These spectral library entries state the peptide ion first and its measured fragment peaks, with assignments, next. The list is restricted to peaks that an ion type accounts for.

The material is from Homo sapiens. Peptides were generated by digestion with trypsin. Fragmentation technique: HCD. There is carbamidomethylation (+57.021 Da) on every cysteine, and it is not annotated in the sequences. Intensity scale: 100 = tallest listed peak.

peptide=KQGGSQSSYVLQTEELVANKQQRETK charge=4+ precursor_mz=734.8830
101.071 21 imm. Q
120.081 6 b2-H2O(2+)
129.102 60 y1-H2O
136.075 100 imm. Y
147.112 16 y1
242.149 10 internal LQ
259.092 6 internal EE
371.676 9 b8-H2O(2+)
453.210 15 b9-H2O(2+)
551.799 6 y9(2+)
601.329 6 y10(2+)
655.312 7 b7-H2O
657.875 9 y11(2+)
673.324 6 b7
713.879 8 y12-NH3(2+)
722.395 23 y12(2+)
742.348 29 b8-H2O
760.363 29 b8
786.924 30 y13(2+)
828.926 23 y14-NH3(2+)
837.444 84 y14(2+)
892.472 29 y15-H2O(2+)
892.962 50 y15-NH3(2+)
901.477 49 y15(2+)
923.420 65 b9
949.003 8 y16-H2O(2+)
949.493 21 y16-NH3(2+)
958.012 89 y16(2+)
1007.537 26 y17(2+)
1022.491 43 b10
1031.543 21 y8
1089.082 7 y18(2+)
1102.588 21 y9
1135.557 16 b11
1201.654 6 y10
P(correct): 99%

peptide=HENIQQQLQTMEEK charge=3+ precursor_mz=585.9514
110.072 19 imm. H
129.103 12 y1-H2O
130.087 8 y1-NH3
147.114 10 y1
233.096 6 internal TM
239.115 23 a2
242.151 9 internal IQ
249.100 12 b2-H2O
257.125 16 internal QQ
258.147 18 y2-H2O
259.093 6 internal EE
261.091 8 internal ME
267.110 39 b2
276.157 21 y2
311.652 15 b5(2+)
363.142 52 b3-H2O
375.682 10 b6(2+)
381.153 57 b3
387.189 26 y3-H2O
405.200 11 y3
439.711 10 b7(2+)
466.244 27 a4
476.230 7 b4-H2O
494.238 100 b4
536.241 18 y4
604.286 7 b5-H2O
605.272 8 b5-NH3
622.297 64 b5
637.288 45 y5
733.332 9 b6-NH3
747.336 18 y6-H2O
748.322 39 y6-NH3
750.354 18 b6
765.348 27 y6
860.412 7 b7-H2O
861.393 12 b7-NH3
878.426 51 parent(2+)
989.470 10 y8-NH3
1006.494 6 y8
P(correct): 99%

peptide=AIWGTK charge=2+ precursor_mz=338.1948
129.102 10 y1-H2O
130.086 5 y1-NH3
147.113 13 y1
157.133 100 a2
159.091 16 imm. W
185.128 14 b2
230.150 8 y2-H2O
237.621 11 y4-NH3(2+)
244.108 6 internal WG
248.160 17 y2
272.175 1 internal IW-CO
287.172 4 y3-H2O
300.170 1 internal IW
302.676 2 y5(2+)
305.181 31 y3
345.155 10 internal WGT
473.250 10 y4-H2O
474.238 6 y4-NH3
491.260 100 y4
604.342 7 y5
P(correct): 99%

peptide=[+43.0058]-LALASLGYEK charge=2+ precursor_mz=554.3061
84.045 20 imm. E-H2O
84.082 16 imm. K-NH3
86.097 100 imm. L/I
102.056 9 imm. E
129.103 88 a1
130.087 15 y1-NH3
136.076 25 imm. Y
147.113 21 y1
157.098 91 b1
157.133 19 internal AL-CO
185.128 18 internal AL
201.125 2 internal SL
221.092 3 internal GY
228.135 78 b2
256.164 3 internal ALA
258.145 16 y2-H2O
272.161 3 internal LAS
276.158 13 y2
313.224 3 a3
329.185 2 internal ASLG
341.218 13 b3
439.219 10 y3
496.241 29 y4
609.330 13 y5
696.354 21 y6
767.396 26 y7
880.473 13 y8
951.503 7 y9
P(correct): 99%